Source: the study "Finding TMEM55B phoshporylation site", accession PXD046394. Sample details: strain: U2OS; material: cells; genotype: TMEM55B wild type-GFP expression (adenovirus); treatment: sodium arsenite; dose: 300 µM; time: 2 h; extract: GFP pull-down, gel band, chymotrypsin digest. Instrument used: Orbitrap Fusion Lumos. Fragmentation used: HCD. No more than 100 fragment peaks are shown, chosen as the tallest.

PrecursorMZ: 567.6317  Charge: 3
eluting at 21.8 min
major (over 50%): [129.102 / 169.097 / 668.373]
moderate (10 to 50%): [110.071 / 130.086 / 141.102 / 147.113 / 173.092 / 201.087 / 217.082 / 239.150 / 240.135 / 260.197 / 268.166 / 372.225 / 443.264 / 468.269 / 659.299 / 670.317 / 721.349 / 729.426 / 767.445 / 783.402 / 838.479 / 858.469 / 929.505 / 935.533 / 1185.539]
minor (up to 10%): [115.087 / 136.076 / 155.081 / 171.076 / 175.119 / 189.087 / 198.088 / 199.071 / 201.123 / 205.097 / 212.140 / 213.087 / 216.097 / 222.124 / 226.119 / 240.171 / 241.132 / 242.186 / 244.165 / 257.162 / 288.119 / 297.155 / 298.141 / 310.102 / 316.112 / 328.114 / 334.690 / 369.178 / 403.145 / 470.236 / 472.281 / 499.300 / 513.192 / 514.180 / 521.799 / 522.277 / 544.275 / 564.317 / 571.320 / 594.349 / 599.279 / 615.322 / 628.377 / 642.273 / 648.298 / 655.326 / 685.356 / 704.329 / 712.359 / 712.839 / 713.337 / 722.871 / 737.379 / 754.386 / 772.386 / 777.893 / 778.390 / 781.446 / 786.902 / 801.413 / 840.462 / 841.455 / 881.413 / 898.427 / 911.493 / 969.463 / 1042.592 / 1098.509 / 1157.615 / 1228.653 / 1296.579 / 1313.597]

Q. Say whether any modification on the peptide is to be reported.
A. No modification to report.

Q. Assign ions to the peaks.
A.
ion	m/z
y1-H2O	129.102
y1-NH3	130.086
y1	147.113
b2-H2O	239.150
b2-NH3	240.135
y2-H2O	242.186
b2	257.162
y2	260.197
int. SEA	288.119
int. EAD	316.112
int. SEAD	403.145
int. TRPD	470.236
y4	472.281
y9²⁺	521.799
b5	544.275
y5	628.377
b6-NH3	642.273
b12-NH3²⁺	655.326
b6	659.299
b13-NH3²⁺	712.839
b13-NH3²⁺ isotope	713.337
b13²⁺	721.349
y13²⁺	722.871
y6	729.426
b7	772.386
b14²⁺	777.893
y14-NH3²⁺	778.390
y14²⁺	786.902
y7-H2O	840.462
y7	858.469
y8-H2O	911.493
y8	929.505
y9	1042.592
y10	1157.615
y11	1228.653

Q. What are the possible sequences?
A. KQSEADLAETRPDLK
Reliability: near certain
Probable co-eluting peptide: AEPAVPQAPQK, 2+, precursor 568.31. Ions: b2 201.087, b3 298.141, b4 369.178, y3 372.225, y4 443.264, y5 571.320, y6 668.373, y7 767.445, y8 838.479, y9 935.533